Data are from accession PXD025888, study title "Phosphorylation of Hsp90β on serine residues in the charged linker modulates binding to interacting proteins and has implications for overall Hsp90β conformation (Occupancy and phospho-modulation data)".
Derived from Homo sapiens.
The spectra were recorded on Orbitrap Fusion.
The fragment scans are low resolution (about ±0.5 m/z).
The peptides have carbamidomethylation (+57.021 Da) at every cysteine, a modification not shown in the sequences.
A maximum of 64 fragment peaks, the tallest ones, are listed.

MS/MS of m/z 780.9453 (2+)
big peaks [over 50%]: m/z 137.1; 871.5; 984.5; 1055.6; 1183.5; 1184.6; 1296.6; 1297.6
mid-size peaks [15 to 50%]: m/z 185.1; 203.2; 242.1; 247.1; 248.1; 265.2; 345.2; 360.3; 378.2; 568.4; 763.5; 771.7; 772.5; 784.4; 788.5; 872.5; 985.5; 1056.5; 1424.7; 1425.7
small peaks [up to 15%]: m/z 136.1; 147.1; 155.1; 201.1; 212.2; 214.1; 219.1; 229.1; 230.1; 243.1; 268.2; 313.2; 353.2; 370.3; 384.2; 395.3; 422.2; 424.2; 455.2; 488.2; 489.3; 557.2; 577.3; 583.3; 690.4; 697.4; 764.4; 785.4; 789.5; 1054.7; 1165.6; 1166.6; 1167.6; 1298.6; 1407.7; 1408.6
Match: K(+8.01)QLQALSSELAQAR(+10.01)
Confidence: 99%
Chemical formula: C53[13C]12H115N15[15N]6O22
Precursor error: +0.7 ppm
Share of listed intensity explained: 65%
Bonds covered: 12 of 13
What each peak is: y12 (1296.6), y10 (1055.6), y8 (871.5), y12 iso1 (1297.6), y11 (1183.5), y9 (984.5), y11 iso1 (1184.6), y10 iso1 (1056.5), b2-H2O (247.1), y8 iso1 (872.5), y9 iso1 (985.5), y7 (784.4), y1 (185.1), b2 (265.2), y5 (568.4), y13 (1424.7), b3 (378.2), b3-H2O (360.3), y13 iso1 (1425.7), y11-NH3 (1166.6), y4 (455.2), y7 iso1 (785.4), b6 (690.4), b4-H2O (488.2), y6 (697.4), y3 (384.2), y11-H2O (1165.6), b5 (577.3), y11-NH3 iso1 (1167.6)